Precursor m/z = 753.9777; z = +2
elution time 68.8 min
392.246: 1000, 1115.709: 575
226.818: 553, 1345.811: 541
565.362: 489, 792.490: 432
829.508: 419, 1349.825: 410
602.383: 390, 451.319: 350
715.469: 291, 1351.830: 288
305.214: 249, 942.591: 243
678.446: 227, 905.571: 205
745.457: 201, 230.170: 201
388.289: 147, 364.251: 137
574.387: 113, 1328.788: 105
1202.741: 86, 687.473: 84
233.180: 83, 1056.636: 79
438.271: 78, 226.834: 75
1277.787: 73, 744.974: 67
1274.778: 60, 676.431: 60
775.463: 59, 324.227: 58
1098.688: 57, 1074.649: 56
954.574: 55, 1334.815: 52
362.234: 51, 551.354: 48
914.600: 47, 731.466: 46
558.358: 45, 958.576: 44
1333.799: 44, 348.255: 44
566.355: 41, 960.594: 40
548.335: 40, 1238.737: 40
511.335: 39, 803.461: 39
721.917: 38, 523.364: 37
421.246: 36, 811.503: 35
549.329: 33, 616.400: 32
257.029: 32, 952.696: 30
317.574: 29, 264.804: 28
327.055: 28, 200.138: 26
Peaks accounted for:
451.32 → y1+
565.36 → y2+
678.45 → y3+
792.49 → y4+
905.57 → y5+
1115.71 → y7+
558.36 → y7++
392.25 → b1+
602.38 → b3+
715.47 → b4+
829.51 → b5+
942.59 → b6+
1056.64 → b7+
548.34 → y2-NH3+
775.46 → y4-NH3+
1098.69 → y7-NH3+
811.50 → b5-H2O+
364.25 → a1+
574.39 → a3+
687.47 → a4+
914.60 → a6+
744.97 → parent-H2O++
324.23 → int PLL
438.27 → int PLLN
551.35 → int PLLNI
305.21 → cleaved tag
Ranked matches: {"[TMTpro]-SPLLNINK[TMTpro]": "firm, 99%"}
Mods: a TMTpro tag on the N-terminus and a TMTpro tag on K8
Chemical formula: C56[13C]14H121N13[15N]4O18
Calculated monoisotopic mass: 1505.9427 Da
Precursor error: -1.2 ppm
Share of listed intensity explained: 60%
Protein match: nitrite reductase (cytochrome; ammonia-forming) (nrfA, Q6MJF3)
Position in protein: 337-344
Taxon: Bdellovibrio bacteriovorus
Residues whose order the peaks leave open: P2-L3

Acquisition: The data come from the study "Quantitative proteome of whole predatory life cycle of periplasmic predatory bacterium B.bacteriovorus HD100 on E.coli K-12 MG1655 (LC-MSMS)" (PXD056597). Sample source (organism): Bdellovibrio bacteriovorus HD100. Recorded for this sample: strain: HD100 and K-12 MG1655; material: cell pellet; genotype: wild type; medium: Ca/HEPES buffer. Peptides were produced with trypsin as the protease. The instrument used was Orbitrap Fusion Lumos.